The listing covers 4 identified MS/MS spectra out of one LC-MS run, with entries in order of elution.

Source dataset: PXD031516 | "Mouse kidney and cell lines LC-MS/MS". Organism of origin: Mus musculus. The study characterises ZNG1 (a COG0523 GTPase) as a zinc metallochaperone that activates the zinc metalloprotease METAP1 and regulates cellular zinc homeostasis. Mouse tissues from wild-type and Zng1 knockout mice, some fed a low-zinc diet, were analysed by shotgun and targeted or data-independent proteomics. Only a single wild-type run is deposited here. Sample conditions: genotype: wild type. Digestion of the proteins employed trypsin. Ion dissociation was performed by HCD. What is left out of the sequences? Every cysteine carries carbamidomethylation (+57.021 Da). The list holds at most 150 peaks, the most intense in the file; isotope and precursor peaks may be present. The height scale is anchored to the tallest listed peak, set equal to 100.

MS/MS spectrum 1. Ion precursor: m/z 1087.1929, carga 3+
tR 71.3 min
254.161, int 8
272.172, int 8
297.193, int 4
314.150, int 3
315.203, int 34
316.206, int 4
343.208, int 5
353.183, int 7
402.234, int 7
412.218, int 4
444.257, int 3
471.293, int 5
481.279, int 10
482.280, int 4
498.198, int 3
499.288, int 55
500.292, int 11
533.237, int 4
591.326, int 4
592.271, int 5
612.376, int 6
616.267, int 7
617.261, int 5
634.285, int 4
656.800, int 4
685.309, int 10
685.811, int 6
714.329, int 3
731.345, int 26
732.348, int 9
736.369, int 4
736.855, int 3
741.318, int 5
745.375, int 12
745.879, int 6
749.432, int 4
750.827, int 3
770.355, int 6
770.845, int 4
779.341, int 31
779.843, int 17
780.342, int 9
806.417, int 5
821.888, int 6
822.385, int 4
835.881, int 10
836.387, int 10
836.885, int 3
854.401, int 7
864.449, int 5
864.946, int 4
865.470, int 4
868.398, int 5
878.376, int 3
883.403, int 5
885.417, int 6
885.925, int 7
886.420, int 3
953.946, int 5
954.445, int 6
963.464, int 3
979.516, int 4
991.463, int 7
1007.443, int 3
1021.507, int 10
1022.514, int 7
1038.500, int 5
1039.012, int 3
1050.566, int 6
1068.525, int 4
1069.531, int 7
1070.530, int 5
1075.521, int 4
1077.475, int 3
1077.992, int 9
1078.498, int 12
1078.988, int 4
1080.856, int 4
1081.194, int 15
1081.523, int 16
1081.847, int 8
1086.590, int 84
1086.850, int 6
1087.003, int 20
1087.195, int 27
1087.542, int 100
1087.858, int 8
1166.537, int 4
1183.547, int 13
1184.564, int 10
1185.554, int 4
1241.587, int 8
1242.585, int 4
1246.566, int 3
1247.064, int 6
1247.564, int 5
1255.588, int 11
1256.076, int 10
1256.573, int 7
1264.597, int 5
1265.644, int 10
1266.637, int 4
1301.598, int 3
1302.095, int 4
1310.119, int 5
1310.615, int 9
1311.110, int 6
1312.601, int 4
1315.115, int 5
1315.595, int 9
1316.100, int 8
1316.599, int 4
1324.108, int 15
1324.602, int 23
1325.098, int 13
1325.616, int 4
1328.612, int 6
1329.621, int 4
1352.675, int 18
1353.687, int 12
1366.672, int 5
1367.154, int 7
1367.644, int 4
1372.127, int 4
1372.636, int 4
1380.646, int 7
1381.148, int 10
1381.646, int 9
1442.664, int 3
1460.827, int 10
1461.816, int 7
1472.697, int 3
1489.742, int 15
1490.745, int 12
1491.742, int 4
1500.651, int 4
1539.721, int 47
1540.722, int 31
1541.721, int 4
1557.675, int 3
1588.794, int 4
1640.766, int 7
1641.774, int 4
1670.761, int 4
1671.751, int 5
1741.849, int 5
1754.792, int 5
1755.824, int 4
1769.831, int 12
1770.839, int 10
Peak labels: 254.161: b(2)+; 297.193: y(3)-H2O+; 315.203: y(3)+; 316.206: y(3)+ isotope; 353.183: int. PSPA; 402.234: y(4)+; 481.279: y(5)-H2O+; 482.280: y(5)-H2O+ isotope; 499.288: y(5)+; 500.292: y(5)+ isotope; 592.271: b(10)++; 612.376: y(6)+; 656.800: b(11)++; 685.309: b(12)++; 685.811: b(12)++ isotope; 714.329: b(6)-NH3+; 731.345: b(6)+; 732.348: b(6)+ isotope; 736.369: y(14)-H2O++; 736.855: y(14)-NH3++; 745.375: y(14)++; 745.879: y(14)++ isotope; 749.432: y(7)+; 750.827: b(13)++; 779.341: b(14)++; 779.843: b(14)++ isotope; 780.342: b(14)++ 2nd isotope; 835.881: b(15)++; 836.387: b(15)++ isotope; 836.885: b(15)++ 2nd isotope; 868.398: b(7)+; 885.417: b(16)++; 885.925: b(16)++ isotope; 886.420: b(16)++ 2nd isotope; 953.946: b(17)++; 954.445: b(17)++ isotope; 979.516: y(9)+; 1038.500: y(20)++; 1050.566: y(10)+; 1068.525: b(9)+; 1069.531: b(9)+ isotope; 1070.530: b(9)+ 2nd isotope; 1080.856: precursor-H2O+++; 1081.194: precursor-NH3+++; 1081.523: precursor-NH3+++ isotope; 1166.537: b(10)-NH3+; 1183.547: b(10)+; 1246.566: b(23)-H2O++; 1247.064: b(23)-NH3++; 1247.564: b(23)-NH3++ isotope; 1255.588: b(23)++; 1264.597: y(24)++; 1265.644: y(12)+; 1266.637: y(12)+ isotope; 1312.601: b(11)+; 1315.115: b(24)-H2O++; 1315.595: b(24)-NH3++; 1316.100: b(24)-NH3++ isotope; 1316.599: b(24)-NH3++ 2nd isotope; 1324.108: b(24)++; 1324.602: b(24)++ isotope; 1325.098: b(24)++ 2nd isotope; 1352.675: y(13)+; 1353.687: y(13)+ isotope; 1372.127: b(25)-NH3++; 1372.636: b(25)-NH3++ isotope; 1380.646: b(25)++; 1381.148: b(25)++ isotope; 1381.646: b(25)++ 2nd isotope; 1472.697: b(27)++; 1489.742: y(14)+; 1490.745: y(14)+ isotope; 1491.742: y(14)+ 2nd isotope; 1500.651: b(13)+; 1557.675: b(14)+; 1588.794: y(15)+; 1670.761: b(15)+; 1671.751: b(15)+ isotope; 1769.831: b(16)+; 1770.839: b(16)+ isotope
Likeliest peptide: RPFTNDHSLDEGMGLVHSNTATEHIPSPAK selected as M+1 (prob. 99%)
Taxon: Mus musculus
Precursor neutral mass: 3258.557 Da (M+1 peak)

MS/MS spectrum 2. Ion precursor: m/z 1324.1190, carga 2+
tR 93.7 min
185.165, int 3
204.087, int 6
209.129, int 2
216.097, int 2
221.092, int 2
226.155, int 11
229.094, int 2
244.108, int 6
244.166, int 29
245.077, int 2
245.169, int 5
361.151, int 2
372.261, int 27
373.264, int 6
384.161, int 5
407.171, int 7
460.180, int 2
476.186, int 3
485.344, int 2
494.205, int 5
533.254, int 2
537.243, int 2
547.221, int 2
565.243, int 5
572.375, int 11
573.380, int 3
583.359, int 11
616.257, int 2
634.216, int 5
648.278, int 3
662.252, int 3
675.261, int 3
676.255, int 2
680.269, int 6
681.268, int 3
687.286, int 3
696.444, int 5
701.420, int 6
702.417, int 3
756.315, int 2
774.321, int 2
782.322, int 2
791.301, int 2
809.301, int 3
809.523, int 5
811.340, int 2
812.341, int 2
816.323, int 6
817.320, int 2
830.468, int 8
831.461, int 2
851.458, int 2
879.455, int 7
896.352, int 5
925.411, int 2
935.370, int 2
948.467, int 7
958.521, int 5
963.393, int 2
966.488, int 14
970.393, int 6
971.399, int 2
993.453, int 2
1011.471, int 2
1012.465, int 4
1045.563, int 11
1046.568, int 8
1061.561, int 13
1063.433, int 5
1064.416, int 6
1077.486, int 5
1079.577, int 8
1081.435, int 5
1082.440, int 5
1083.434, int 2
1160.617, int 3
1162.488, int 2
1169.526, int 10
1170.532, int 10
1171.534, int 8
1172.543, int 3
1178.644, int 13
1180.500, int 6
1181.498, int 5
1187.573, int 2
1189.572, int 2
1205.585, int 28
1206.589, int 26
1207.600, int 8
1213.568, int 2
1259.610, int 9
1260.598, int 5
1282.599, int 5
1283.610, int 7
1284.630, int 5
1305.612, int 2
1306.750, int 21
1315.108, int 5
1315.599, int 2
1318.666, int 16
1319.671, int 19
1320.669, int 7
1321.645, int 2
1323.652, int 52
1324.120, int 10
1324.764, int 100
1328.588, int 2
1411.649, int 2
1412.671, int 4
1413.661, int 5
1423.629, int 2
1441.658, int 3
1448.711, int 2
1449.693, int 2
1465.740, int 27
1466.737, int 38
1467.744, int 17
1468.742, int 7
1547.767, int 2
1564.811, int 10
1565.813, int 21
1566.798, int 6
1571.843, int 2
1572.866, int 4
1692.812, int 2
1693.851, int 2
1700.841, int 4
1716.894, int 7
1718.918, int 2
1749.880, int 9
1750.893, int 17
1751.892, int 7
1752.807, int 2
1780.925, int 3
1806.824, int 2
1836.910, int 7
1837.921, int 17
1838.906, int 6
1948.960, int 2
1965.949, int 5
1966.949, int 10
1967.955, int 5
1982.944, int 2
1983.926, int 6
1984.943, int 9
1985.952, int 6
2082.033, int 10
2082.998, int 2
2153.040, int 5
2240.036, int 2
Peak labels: 221.092: b(2)+; 226.155: y(2)-H2O+; 244.166: y(2)+; 245.169: y(2)+ isotope; 372.261: y(3)+; 373.264: y(3)+ isotope; 407.171: b(3)+; 460.180: int. WSAD; 476.186: b(4)-H2O+; 485.344: y(4)+; 494.205: b(4)+; 537.243: a(5)+; 547.221: b(5)-H2O+; 565.243: b(5)+; 572.375: y(5)+; 573.380: y(5)+ isotope; 662.252: b(6)-H2O+; 680.269: b(6)+; 681.268: b(6)+ isotope; 701.420: y(6)+; 702.417: y(6)+ isotope; 791.301: b(7)-H2O+; 809.301: b(7)+; 830.468: y(7)+; 896.352: b(8)+; 935.370: b(9)-H2O+; 958.521: y(8)+; 1045.563: y(9)+; 1046.568: y(9)+ isotope; 1081.435: b(10)+; 1082.440: b(10)+ isotope; 1162.488: b(11)-H2O+; 1180.500: b(11)+; 1181.498: b(11)+ isotope; 1187.573: y(10)-H2O+; 1205.585: y(10)+; 1206.589: y(10)+ isotope; 1207.600: y(10)+ 2nd isotope; 1318.666: y(11)+; 1319.671: y(11)+ isotope; 1320.669: y(11)+ 2nd isotope; 1423.629: b(13)-NH3+; 1448.711: y(12)-NH3+; 1465.740: y(12)+; 1466.737: y(12)+ isotope; 1467.744: y(12)+ 2nd isotope; 1468.742: y(12)+ 3rd isotope; 1547.767: y(13)-NH3+; 1564.811: y(13)+; 1565.813: y(13)+ isotope; 1749.880: y(15)+; 1750.893: y(15)+ isotope; 1751.892: y(15)+ 2nd isotope; 1836.910: y(16)+; 1837.921: y(16)+ isotope; 1948.960: y(17)-NH3+; 1965.949: y(17)+; 1966.949: y(17)+ isotope; 1967.955: y(17)+ 2nd isotope
Likeliest peptide: YGWSADESGQVFICSQEESIKPK selected as M+2 (prob. 99%)
Taxon: Mus musculus
Precursor neutral mass: 2646.223 Da (M+2 peak)

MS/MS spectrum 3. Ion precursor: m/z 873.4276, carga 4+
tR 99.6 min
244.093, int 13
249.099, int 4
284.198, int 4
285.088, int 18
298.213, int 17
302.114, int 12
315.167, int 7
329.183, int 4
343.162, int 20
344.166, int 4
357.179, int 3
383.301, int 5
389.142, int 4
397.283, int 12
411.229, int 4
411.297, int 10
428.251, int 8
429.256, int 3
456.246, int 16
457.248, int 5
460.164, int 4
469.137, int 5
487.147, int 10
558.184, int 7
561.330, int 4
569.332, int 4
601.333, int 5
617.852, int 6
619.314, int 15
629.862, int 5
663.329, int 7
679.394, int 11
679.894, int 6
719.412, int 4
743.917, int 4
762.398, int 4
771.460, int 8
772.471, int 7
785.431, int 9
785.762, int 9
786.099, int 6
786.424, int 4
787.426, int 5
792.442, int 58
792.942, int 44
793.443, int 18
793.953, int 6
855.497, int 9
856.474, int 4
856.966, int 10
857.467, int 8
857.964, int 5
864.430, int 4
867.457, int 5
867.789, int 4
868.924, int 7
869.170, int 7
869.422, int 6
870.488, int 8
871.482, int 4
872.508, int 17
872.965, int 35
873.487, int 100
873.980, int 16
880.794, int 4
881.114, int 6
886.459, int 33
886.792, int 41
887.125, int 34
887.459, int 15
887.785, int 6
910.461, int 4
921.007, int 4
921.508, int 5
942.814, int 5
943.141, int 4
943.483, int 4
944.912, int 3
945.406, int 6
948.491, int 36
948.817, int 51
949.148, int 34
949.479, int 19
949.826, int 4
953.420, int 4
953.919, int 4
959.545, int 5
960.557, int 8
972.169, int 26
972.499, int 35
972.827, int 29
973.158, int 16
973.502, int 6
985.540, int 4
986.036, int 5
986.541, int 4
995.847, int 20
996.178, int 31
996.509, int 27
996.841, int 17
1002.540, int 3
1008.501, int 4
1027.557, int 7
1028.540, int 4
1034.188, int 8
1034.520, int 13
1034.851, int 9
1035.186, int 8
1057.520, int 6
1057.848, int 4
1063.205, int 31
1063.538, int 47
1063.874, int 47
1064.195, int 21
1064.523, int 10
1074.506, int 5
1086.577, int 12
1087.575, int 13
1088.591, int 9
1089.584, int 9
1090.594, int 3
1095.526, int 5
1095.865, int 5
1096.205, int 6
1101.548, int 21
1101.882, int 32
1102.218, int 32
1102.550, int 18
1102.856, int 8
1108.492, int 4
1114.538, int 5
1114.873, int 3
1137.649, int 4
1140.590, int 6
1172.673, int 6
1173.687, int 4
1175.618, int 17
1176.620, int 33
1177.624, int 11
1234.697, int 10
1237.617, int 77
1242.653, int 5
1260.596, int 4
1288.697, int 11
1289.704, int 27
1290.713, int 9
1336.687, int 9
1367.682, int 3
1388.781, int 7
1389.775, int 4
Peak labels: 302.114: b(2)+; 389.142: b(3)+; 601.333: y(5)+; 629.862: y(11)++; 679.394: y(12)++; 679.894: y(12)++ isotope; 743.917: y(13)++; 785.431: y(20)+++; 785.762: y(20)+++ isotope; 786.099: y(20)+++ 2nd isotope; 792.442: y(14)++; 792.942: y(14)++ isotope; 793.443: y(14)++ 2nd isotope; 856.966: y(15)++; 857.467: y(15)++ isotope; 857.964: y(15)++ 2nd isotope; 867.457: y(22)+++; 867.789: y(22)+++ isotope; 886.459: y(23)+++; 886.792: y(23)+++ isotope; 887.125: y(23)+++ 2nd isotope; 887.459: y(23)+++ 3rd isotope; 921.007: y(16)++; 921.508: y(16)++ isotope; 944.912: b(16)-NH3++; 945.406: b(16)-NH3++ isotope; 948.491: y(24)+++; 948.817: y(24)+++ isotope; 949.148: y(24)+++ 2nd isotope; 949.479: y(24)+++ 3rd isotope; 953.420: b(16)++; 953.919: b(16)++ isotope; 972.169: y(25)+++; 972.499: y(25)+++ isotope; 972.827: y(25)+++ 2nd isotope; 973.158: y(25)+++ 3rd isotope; 985.540: y(17)++; 986.036: y(17)++ isotope; 986.541: y(17)++ 2nd isotope; 995.847: y(26)+++; 996.178: y(26)+++ isotope; 996.509: y(26)+++ 2nd isotope; 996.841: y(26)+++ 3rd isotope; 1027.557: y(9)-NH3+; 1034.188: y(27)+++; 1034.520: y(27)+++ isotope; 1034.851: y(27)+++ 2nd isotope; 1035.186: y(27)+++ 3rd isotope; 1063.205: y(28)+++; 1063.538: y(28)+++ isotope; 1063.874: y(28)+++ 2nd isotope; 1101.548: y(29)+++; 1101.882: y(29)+++ isotope; 1102.218: y(29)+++ 2nd isotope; 1102.550: y(29)+++ 3rd isotope
Likeliest peptide: WDSDAAWGMDRVEEKEPEVTISSIRPISER selected as M+2 (prob. 99%)
Taxon: Mus musculus
Precursor neutral mass: 3489.681 Da (M+2 peak)

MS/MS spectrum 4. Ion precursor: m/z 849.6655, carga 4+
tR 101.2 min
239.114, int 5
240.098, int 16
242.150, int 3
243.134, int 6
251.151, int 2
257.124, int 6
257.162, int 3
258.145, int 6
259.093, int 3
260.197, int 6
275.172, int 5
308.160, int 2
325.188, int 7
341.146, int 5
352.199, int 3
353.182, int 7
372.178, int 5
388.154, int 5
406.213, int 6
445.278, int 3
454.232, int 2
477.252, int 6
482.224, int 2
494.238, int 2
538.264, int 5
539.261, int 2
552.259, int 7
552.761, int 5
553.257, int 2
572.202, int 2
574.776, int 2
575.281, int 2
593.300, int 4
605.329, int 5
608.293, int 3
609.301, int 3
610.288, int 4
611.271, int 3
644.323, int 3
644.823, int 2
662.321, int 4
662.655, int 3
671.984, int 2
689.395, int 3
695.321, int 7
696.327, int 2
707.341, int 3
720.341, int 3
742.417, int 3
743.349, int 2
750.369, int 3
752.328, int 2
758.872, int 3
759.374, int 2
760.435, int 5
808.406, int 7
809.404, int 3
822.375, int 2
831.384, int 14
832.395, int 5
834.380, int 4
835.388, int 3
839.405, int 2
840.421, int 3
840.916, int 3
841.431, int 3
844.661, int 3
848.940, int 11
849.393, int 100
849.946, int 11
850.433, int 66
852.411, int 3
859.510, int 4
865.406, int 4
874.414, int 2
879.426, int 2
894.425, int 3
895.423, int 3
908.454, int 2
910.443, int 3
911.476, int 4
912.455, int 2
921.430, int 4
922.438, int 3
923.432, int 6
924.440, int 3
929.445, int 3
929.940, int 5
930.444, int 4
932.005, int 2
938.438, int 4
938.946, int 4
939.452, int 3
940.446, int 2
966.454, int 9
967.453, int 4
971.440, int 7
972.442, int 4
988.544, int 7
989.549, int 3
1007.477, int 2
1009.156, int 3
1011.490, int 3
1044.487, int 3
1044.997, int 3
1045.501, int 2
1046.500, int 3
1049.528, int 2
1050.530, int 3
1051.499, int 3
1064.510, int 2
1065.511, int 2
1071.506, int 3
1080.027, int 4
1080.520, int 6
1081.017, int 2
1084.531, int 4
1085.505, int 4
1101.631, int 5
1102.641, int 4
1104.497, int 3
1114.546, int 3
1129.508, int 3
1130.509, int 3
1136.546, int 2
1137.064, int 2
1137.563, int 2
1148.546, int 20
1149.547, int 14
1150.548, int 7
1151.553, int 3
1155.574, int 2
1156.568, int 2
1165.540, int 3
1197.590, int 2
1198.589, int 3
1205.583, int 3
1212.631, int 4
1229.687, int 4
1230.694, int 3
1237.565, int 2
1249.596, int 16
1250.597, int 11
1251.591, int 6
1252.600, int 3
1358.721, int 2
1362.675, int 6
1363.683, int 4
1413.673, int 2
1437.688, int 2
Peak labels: 239.114: b(2)-H2O+; 240.098: b(2)-NH3+; 242.150: int. QI; 243.134: int. IE; 251.151: int. HL; 257.124: b(2)+; 257.162: y(2)-H2O+; 258.145: y(2)-NH3+; 259.093: int. EE; 275.172: y(2)+; 341.146: int. PQD; 352.199: b(3)-H2O+; 353.182: b(3)-NH3+; 372.178: int. IEE; 406.213: y(3)+; 454.232: int. PQDL; 477.252: y(4)+; 482.224: b(4)-NH3+; 494.238: int. LENH; 552.259: b(9)-H2O++; 552.761: b(9)-H2O++ isotope; 574.776: y(10)++; 575.281: y(10)++ isotope; 608.293: y(5)+; 609.301: b(10)-NH3++; 610.288: b(5)-H2O+; 611.271: b(5)-NH3+; 644.323: b(11)-H2O++; 644.823: b(11)-H2O++ isotope; 695.321: y(6)+; 696.327: y(6)+ isotope; 720.341: y(20)+++; 750.369: y(13)++; 758.872: b(13)-H2O++; 759.374: b(13)-H2O++ isotope; 808.406: y(7)+; 809.404: y(7)+ isotope; 844.661: precursor-NH3++++; 852.411: b(7)-H2O+; 894.425: y(16)++; 921.430: y(17)-NH3++; 923.432: y(8)+; 924.440: y(8)+ isotope; 929.940: y(17)++; 930.444: y(17)++ isotope; 938.438: b(17)-H2O++; 938.946: b(17)-H2O++ isotope; 939.452: b(17)-H2O++ 2nd isotope; 966.454: b(8)-H2O+; 967.453: b(8)-H2O+ isotope; 1007.477: b(18)-NH3++; 1044.487: y(19)++; 1044.997: y(19)++ isotope; 1045.501: y(19)++ 2nd isotope; 1051.499: y(9)+; 1071.506: y(20)-NH3++; 1080.027: y(20)++; 1080.520: y(20)++ isotope; 1081.017: y(20)++ 2nd isotope; 1104.497: b(9)-NH3+; 1114.546: b(20)-NH3++; 1136.546: y(21)++; 1148.546: y(10)+; 1149.547: y(10)+ isotope; 1150.548: y(10)+ 2nd isotope; 1151.553: y(10)+ 3rd isotope; 1249.596: y(11)+; 1250.597: y(11)+ isotope; 1251.591: y(11)+ 2nd isotope; 1252.600: y(11)+ 3rd isotope; 1362.675: y(12)+; 1363.683: y(12)+ isotope
Likeliest peptide: QQIEELENHLATQASNSHITPQDLSMAMQK selected as M+3 (prob. 98%)
Precursor neutral mass: 3394.633 Da (M+3 peak)